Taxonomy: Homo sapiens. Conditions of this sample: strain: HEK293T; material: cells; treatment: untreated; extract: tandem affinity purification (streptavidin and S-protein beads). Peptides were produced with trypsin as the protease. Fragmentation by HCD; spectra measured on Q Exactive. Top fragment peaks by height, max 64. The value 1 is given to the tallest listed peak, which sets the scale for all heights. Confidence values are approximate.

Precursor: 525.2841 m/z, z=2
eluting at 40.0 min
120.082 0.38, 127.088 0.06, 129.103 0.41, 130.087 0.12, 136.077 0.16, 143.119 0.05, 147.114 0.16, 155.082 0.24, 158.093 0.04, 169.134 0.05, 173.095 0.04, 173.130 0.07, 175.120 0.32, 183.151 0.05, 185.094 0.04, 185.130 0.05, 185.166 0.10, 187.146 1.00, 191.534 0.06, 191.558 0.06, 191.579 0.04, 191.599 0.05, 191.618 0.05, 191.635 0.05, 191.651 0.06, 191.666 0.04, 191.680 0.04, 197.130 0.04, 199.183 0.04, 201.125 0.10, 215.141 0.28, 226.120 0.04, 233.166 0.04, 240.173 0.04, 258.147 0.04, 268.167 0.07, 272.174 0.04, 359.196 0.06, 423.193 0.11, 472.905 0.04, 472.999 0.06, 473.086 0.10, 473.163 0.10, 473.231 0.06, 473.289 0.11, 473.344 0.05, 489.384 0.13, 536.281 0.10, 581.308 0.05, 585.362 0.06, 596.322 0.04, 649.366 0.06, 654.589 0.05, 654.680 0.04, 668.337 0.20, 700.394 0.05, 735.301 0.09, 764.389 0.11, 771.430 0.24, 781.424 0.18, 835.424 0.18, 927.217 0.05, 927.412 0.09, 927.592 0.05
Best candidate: TLADIIM[+15.9949]EK (very high)
Mass error: +5.9 ppm
Cleavages seen: 6 of 8
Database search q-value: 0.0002
Protein match: Bystin (BYSL, Q13895)
Position in protein: 146-154
Species: Homo sapiens
Neutral mass: 1048.554 Da
Order not shown by the fragments: T1-L2, M7-E8
Assignments:
y1-H2O	129.103
y1-NH3	130.087
y1	147.114
a2	187.146
b2-H2O	197.130
b2	215.141
y2-H2O	258.147
b3-H2O	268.167
y3-CH4SO	359.196
y3	423.193
y4	536.281
y5-CH4SO	585.362
y5	649.366
y6-CH4SO	700.394
y6	764.389
y7-CH4SO	771.430
y7	835.424